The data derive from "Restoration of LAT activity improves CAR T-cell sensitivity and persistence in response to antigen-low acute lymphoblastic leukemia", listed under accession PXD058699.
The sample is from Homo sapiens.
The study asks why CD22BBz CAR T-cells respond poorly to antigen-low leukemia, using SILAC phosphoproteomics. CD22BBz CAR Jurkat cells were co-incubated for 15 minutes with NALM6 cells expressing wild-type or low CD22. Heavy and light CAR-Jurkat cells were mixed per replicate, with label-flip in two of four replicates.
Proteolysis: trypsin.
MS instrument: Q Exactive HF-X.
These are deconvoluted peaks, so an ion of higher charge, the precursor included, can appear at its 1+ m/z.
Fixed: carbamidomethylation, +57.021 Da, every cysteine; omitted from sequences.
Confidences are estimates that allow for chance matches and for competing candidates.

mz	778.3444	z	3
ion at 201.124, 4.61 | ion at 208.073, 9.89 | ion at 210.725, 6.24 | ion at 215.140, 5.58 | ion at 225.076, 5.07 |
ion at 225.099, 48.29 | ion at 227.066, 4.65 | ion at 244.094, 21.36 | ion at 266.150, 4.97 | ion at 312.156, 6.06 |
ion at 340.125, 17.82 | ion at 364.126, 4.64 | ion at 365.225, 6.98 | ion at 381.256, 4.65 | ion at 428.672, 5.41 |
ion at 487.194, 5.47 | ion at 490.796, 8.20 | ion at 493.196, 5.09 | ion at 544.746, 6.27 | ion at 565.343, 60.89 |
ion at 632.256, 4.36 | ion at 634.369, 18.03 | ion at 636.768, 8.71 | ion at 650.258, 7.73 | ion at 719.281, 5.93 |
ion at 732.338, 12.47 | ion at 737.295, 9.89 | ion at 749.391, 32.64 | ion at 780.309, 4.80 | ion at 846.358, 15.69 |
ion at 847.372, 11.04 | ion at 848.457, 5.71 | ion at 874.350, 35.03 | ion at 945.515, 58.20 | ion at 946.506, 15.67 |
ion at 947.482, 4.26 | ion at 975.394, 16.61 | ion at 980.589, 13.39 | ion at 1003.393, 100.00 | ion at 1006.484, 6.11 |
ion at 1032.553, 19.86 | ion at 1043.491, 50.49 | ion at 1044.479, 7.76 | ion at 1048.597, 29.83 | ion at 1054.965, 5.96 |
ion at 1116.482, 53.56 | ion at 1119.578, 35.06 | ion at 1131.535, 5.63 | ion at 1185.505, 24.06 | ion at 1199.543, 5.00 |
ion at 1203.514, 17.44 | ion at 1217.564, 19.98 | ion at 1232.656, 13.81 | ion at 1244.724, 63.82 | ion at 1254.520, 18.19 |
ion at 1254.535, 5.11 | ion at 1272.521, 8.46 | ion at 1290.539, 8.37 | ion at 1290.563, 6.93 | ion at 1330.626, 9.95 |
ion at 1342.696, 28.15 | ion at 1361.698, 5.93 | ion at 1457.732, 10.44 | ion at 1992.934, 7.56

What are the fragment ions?
201.124 = LS internal | 225.099 = b2 | 312.156 = PVD internal | 340.125 = b3 | 381.256 = y3 | 428.672 = b7-H2O²⁺ | 487.194 = b4 | 493.196 = b8-H2O²⁺ | 565.343 = y5 | 632.256 = b5-H2O | 634.369 = y6-H3PO4 | 636.768 = b11-H2O²⁺ | 650.258 = b5 | 719.281 = b6-H2O | 732.338 = y6 | 737.295 = b6 | 749.391 = y7-H3PO4 | 846.358 = a7 | 847.372 = y7 | 848.457 = y8-H3PO4 | 874.350 = b7 | 945.515 = y9-H3PO4 | 975.394 = a8 | 1003.393 = b8 | 1032.553 = y10-H3PO4 | 1043.491 = y9 | 1054.965 = y18²⁺ | 1116.482 = b9 | 1119.578 = y11-H3PO4 | 1185.505 = b10-H2O | 1199.543 = y11-H2O | 1203.514 = b10 | 1217.564 = y11 | 1232.656 = y12-H3PO4 | 1272.521 = b11-H2O | 1290.539 = b11 | 1330.626 = y12 | 1361.698 = y13-H3PO4

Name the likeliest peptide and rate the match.
SHDFYSHELSSPVDS[+79.9663]PSSLR[+6.0201] (99%)

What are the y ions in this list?
y3, y5, y6, y7, y9, y11, y12 and y18.

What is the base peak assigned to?
At m/z 1003.393: b8, corresponding to the first 8 residues (SHDFYSHE), charge 1+.